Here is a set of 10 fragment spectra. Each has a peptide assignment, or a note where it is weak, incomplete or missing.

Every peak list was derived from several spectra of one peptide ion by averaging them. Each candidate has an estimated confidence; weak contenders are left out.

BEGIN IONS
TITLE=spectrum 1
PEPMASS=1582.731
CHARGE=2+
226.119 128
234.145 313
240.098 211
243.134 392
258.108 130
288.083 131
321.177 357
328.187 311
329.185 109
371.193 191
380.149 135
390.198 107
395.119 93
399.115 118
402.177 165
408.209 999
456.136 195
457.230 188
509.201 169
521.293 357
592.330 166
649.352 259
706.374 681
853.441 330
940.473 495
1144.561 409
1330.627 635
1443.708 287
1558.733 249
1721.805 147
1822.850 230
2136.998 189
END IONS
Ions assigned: y2+ at 234.145, int EQ-H2O at 240.098, int LE at 243.134, int EQ at 258.108, int N(deam)GD at 288.083, y3+ at 321.177, b3+ at 328.187, int GAIS at 329.185, int LEQ at 371.193, int TYD at 380.149, y4-H2O+ at 390.198, y4+ at 408.209, b4+ at 457.230, y5+ at 521.293, y6+ at 592.330, y7+ at 649.352, y8+ at 706.374, y9+ at 853.441, y10+ at 940.473, y12+ at 1144.561, y14+ at 1330.627, y16+ at 1558.733, y18+ at 1822.850, y22+ at 2136.998
Candidate sequences:
#1 DVLEQN(deam)GDGVGGSITYDIGEGFSFGGAISSSK (firm)
Order taken from the database: D1-L3, Q5-V10, G11-I14, T15-Y16, D17-I18, G19-E20, G21-F22, S31-K32

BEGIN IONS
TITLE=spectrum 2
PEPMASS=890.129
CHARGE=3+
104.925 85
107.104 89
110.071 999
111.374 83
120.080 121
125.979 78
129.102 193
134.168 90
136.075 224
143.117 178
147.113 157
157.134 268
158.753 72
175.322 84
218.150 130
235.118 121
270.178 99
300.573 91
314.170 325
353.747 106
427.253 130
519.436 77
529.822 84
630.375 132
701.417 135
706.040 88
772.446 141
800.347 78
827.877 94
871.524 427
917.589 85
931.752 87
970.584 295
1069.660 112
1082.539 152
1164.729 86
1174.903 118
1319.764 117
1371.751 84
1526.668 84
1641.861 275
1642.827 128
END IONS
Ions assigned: Imm-H at 110.071, Imm-F at 120.080, y1-H2O+ at 129.102, Imm-Y at 136.075, y1+ at 147.113, y2+ at 218.150, int VVA at 270.178, int ELA at 314.170, y9-H2O++ at 427.253, y6+ at 630.375, y7+ at 701.417, y8+ at 772.446, b13++ at 800.347, y9+ at 871.524, y10+ at 970.584, y11+ at 1069.660, y13+ at 1319.764
Candidate sequences:
#1 EN(deam)LRHHFEVDASYVVVAALGELAK (good)
From protein: Pyruvate dehydrogenase E1 component (aceE, P0AFG8)
Residues: 836-859
Taxon: Escherichia coli
Order taken from the database: E1-A11, S12-Y13, L19-L22

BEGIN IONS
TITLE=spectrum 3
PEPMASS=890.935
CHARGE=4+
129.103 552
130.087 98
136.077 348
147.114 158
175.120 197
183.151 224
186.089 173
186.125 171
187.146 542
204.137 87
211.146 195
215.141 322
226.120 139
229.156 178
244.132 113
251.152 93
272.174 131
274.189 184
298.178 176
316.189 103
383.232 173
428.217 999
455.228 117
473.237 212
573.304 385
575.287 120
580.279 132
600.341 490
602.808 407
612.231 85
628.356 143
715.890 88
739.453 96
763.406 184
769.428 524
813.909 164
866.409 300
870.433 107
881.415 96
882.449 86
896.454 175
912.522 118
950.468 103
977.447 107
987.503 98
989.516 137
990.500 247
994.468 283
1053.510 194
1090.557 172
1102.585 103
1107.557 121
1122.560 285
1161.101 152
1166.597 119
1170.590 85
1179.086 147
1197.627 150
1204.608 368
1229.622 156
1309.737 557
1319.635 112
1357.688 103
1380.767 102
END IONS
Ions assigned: y1-H2O+ at 129.103, y1-NH3+ at 130.087, Imm-Y at 136.077, y1+ at 147.114, int SPL at 298.178, y10++ at 602.808, y7+ at 866.409, b18++ at 896.454, y8-NH3+ at 977.447, y17++ at 990.500, y8+ at 994.468, y9+ at 1107.557, b23++ at 1179.086, y10+ at 1204.608, y11+ at 1319.635
Candidate sequences:
#1 DSGDGKVQTLGAVEHSPLYTSVDPLQSMSREEK (good)
From protein: Metalloprotease TldD (tldD, P0AGG8)
Residues: 102-134
Taxon: Escherichia coli
Order taken from the database: D1-S16, P17-L18, Y19-V22, S27-E32

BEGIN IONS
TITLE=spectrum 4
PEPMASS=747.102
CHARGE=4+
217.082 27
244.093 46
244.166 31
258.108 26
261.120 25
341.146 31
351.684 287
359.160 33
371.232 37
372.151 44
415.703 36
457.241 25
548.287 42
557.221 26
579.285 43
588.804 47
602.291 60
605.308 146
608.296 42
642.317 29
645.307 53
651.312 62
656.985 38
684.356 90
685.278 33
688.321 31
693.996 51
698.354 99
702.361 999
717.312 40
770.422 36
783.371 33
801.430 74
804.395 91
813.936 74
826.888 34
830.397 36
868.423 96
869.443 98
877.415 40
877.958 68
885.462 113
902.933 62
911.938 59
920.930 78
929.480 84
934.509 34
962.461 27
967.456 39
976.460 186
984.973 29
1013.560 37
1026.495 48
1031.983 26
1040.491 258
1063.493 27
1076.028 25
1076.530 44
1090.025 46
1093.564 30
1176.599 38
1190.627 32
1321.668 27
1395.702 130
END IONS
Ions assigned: y14++ at 783.371, y15++ at 826.888, y16++ at 877.415, y17++ at 920.930, y20++ at 1063.493, y11+ at 1190.627, y12+ at 1321.668
Candidate sequences:
#1 E(pyro)SQYEKIGDISTSN(deam)EMSTADAKEDLIK (good)
From protein: Uncharacterized protein YahO (yahO, P75694)
Residues: 34-60
Taxon: Escherichia coli
Order taken from the database: E1-I7, G8-I10, N14-E15, S17-K27

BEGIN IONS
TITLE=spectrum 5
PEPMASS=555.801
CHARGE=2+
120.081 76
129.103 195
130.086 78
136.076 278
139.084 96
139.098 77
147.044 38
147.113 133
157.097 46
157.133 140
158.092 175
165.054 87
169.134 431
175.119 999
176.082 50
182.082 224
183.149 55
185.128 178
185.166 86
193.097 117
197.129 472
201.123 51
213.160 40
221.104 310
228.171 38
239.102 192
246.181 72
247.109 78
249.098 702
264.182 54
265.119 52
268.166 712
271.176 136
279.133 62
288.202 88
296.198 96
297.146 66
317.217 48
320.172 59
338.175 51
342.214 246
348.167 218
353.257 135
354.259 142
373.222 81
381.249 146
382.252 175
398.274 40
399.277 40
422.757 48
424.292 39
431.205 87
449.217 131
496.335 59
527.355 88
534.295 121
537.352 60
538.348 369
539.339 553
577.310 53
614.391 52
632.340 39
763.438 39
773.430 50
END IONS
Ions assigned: Imm-Y at 136.076, y1+ at 182.082, a2+ at 221.104, y2+ at 239.102, b2+ at 249.098, int PVV at 296.198, a3+ at 320.172, y3+ at 338.175, b3+ at 348.167, y7-H2O++ at 373.222, y8-H2O++ at 422.757, int KPVV at 424.292, b4-H2O+ at 431.205, b4+ at 449.217, y5+ at 534.295, b5+ at 577.310, y7+ at 763.438, b7+ at 773.430
Candidate sequences:
#1 E(pyro)HVTKPVVGY (firm)
From protein: Succinate--CoA ligase [ADP-forming] subunit alpha (sucD, P0AGE9)
Residues: 224-233
Taxon: Escherichia coli
Order taken from the database: E1-H2, P6-V7

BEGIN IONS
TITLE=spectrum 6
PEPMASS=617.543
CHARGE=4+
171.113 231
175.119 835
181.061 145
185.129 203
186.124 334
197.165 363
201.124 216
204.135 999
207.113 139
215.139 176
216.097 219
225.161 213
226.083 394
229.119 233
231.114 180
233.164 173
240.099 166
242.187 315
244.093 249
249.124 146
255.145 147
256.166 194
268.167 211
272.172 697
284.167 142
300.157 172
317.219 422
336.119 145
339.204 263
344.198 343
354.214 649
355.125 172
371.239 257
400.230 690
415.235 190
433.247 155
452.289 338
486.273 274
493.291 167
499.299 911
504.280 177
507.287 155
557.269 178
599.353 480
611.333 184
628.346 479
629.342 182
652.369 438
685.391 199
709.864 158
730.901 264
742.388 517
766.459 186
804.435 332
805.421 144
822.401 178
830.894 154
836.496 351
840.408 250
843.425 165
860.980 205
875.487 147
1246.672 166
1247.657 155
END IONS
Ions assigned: y1+ at 175.119, a2+ at 216.097, b2-H2O+ at 226.083, b2+ at 244.093, y2-NH3+ at 255.145, y2+ at 272.172, b3-H2O+ at 355.125, y3+ at 400.230, y4+ at 499.299, y5+ at 628.346, y5+ iso1 at 629.342, y6+ at 742.388, y7+ at 843.425
Candidate sequences:
#1 ENEQQYIREAEAYTNEVQPR (good)
From protein: Modulator of FtsH protease HflK (hflK, P0ABC7)
Residues: 259-278
Taxon: Escherichia coli
Order taken from the database: E1-N2, E3-Y13

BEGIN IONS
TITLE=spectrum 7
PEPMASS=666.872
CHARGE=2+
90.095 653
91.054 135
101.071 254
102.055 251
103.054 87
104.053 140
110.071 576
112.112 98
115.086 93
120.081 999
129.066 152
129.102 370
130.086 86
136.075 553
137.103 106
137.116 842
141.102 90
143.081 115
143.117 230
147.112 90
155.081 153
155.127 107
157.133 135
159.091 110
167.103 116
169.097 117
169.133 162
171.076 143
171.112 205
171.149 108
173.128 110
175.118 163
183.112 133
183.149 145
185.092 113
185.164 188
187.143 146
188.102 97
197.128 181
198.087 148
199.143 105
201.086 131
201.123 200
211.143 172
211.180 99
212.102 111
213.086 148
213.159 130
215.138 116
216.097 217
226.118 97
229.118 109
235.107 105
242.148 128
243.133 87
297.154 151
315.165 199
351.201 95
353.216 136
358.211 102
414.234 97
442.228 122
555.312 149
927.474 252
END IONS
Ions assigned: a1+ at 102.055, y1-H2O+ at 129.102, y1-NH3+ at 130.086, y1+ at 147.112, b2+ at 201.086, y7-NH3++ at 358.211
Candidate sequences:
#1 EALESALATATKK (tentative)

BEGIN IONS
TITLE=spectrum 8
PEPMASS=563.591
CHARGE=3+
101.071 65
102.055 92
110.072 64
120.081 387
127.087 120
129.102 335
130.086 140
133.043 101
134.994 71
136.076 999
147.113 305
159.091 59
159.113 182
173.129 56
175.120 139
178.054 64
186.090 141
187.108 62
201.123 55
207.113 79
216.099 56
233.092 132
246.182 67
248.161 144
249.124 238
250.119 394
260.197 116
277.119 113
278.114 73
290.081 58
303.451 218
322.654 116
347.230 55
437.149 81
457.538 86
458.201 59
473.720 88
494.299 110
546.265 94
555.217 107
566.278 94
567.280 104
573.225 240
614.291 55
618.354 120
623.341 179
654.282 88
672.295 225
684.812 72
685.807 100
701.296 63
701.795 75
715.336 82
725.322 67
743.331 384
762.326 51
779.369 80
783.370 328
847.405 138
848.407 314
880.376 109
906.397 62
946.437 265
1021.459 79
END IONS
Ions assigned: a1+ at 102.055, Imm-F at 120.081, y1-H2O+ at 129.102, y1-NH3+ at 130.086, Imm-C(cam) at 133.043, Imm-Y at 136.076, y1+ at 147.113, int VT-CO at 173.129, int VT at 201.123, y2+ at 248.161, int EF-CO at 249.124, int EF at 277.119, b5-H2O++ at 278.114, int C(cam)E at 290.081, y3+ at 347.230, int C(cam)EF at 437.149, b4+ at 458.201, y7++ at 473.720, y4+ at 494.299, b5-H2O+ at 555.217, b5+ at 573.225, y5+ at 623.341, b6-H2O+ at 654.282, b6+ at 672.295, a7+ at 715.336, b7-H2O+ at 725.322, b7+ at 743.331, y6+ at 783.370, b8+ at 906.397, y7+ at 946.437
Candidate sequences:
#1 EGRN(deam)DVAYC(cam)EFVTK (firm)
Order taken from the database: E1-N4

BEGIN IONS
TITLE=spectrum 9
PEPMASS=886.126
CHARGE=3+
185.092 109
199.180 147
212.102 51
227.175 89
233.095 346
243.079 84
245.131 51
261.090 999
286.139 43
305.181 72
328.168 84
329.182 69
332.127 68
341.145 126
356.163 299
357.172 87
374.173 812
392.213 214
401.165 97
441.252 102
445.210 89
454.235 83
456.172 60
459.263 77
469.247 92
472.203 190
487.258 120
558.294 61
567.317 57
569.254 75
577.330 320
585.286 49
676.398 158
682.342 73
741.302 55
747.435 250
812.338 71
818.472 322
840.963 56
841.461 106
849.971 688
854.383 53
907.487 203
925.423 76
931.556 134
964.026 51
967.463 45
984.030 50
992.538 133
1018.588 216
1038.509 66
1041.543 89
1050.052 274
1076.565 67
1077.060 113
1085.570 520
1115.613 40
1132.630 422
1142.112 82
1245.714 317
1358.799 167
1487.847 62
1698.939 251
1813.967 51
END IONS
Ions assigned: a2+ at 233.095, b2-H2O+ at 243.079, b2+ at 261.090, b3-H2O+ at 356.163, b3-H2O+ iso1 at 357.172, b3+ at 374.173, a4+ at 459.263, b4-H2O+ at 469.247, b4+ at 487.258, b5+ at 558.294, b14++ at 840.963, b14++ iso1 at 841.461, y17-NH3++ at 1041.543, y17++ at 1050.052, y18-H2O++ at 1076.565, y18-NH3++ at 1077.060, y18++ at 1085.570, y19++ at 1142.112
Candidate sequences:
#1 EMILAHEKWLPNFADC(cam)IAELKK (tentative)

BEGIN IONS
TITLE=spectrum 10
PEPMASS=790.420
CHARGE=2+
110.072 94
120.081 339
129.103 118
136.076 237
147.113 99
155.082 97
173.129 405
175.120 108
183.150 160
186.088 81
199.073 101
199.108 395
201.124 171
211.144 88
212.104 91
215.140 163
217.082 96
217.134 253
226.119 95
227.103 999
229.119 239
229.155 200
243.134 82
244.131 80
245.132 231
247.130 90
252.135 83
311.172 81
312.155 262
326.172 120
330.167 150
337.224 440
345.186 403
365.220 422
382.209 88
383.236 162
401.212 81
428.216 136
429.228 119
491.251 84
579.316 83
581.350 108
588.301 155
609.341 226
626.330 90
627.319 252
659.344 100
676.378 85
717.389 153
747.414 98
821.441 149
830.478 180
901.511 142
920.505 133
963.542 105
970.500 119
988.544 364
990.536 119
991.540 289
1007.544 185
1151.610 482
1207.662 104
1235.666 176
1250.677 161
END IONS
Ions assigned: Imm-Y at 136.076, y1+ at 175.120, b2-H2O+ at 199.073, b2+ at 217.082, b3-H2O+ at 312.155, b3+ at 330.167, y6+ at 717.389, y7+ at 830.478, y8+ at 901.511, y9+ at 988.544, y10+ at 1151.610, y11+ at 1250.677
Candidate sequences:
#1 ESIVYSALETLAQR (firm)
From protein: Small ribosomal subunit protein uS7 (rpsG, P02359)
Residues: 40-53
Taxon: Escherichia coli
Order taken from the database: E1-S2, E9-Q13

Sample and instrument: Organism of origin: Escherichia coli. The fragments were produced by HCD.